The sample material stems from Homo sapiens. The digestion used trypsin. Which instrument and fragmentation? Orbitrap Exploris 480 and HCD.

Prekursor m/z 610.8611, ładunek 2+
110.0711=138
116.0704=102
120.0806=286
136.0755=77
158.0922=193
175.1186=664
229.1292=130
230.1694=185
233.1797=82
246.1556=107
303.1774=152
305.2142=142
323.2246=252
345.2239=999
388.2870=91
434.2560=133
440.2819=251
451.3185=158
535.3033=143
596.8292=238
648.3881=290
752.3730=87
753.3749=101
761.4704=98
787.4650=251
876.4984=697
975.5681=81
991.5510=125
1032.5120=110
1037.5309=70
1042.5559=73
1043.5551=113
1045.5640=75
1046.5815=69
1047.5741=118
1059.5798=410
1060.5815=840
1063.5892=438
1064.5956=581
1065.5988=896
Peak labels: 158.0922 = y1-NH3+, 175.1186 = y1+, 229.1292 = y2-NH3+, 246.1556 = y2+, 305.2142 = cleaved tag, 345.2239 = y3+, 434.2560 = b1+, 535.3033 = b2+, 648.3881 = b3+, 761.4704 = b4+, 787.4650 = y7+, 876.4984 = b5+, 975.5681 = b6+
Call: [+304.2071]-ETLIDVAR, probability 0.99
Molecular formula: C47[13C]7H94N12[15N]2O17
Monoisotopic mass: 1219.7097 Da
Bond coverage: 7 of 7
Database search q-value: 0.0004
Source protein: T-complex protein 1 subunit zeta (CCT6A, P40227)
Species: Homo sapiens
Measured neutral mass: 1219.708 Da
Order not fixed by the main ion series: none